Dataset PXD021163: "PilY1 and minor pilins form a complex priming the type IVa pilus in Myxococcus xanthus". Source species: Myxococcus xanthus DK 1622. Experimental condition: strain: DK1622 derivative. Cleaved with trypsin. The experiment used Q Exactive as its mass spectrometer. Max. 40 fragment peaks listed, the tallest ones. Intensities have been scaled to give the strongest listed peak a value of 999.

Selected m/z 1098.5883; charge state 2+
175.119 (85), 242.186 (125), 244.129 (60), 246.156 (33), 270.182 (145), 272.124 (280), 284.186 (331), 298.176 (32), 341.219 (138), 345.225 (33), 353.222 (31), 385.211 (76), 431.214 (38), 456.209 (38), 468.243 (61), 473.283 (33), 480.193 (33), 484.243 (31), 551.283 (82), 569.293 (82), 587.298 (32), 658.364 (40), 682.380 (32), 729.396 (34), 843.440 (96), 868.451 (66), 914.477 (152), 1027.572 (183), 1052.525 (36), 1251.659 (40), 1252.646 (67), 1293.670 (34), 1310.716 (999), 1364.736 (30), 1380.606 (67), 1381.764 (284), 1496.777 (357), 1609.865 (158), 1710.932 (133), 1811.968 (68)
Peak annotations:
y1+ +R 175.119
y2+ +A 246.156
y3+ +V 345.225
y4+ +Q 473.283
y6+ +NA 658.364
y7+ +A 729.396
y8+ +N 843.440
y9+ +A 914.477
y10+ +L 1027.572
y13+ +PSV 1310.716
y14+ +A 1381.764
y15+ +D 1496.777
y16+ +L 1609.865
y17+ +T 1710.932
y18+ +T 1811.968
b3+ +DGV 272.124
b4+ +L 385.211
b6+ +TT 587.298
y13-NH3+ 1293.670
y14-NH3+ 1364.736
b5-H2O+ 468.243
b6-H2O+ 569.293
b7-H2O+ 682.380
b9-H2O+ 868.451
b11-H2O+ 1052.525
a3+ 244.129
GVL internal 270.182
TTLD internal 431.214
Matches:
1. DGVLTTLDAPSVLANANAQVAR (0.99)
Calculated monoisotopic mass: 2195.1546 Da
Mass error: +3.4 ppm
Bonds covered: 16 of 21
Protein's organism: Myxococcus xanthus
Measured neutral mass: 2195.162 Da
Order not fixed by the main ion series: D1-V3, P10-V12, N17-A18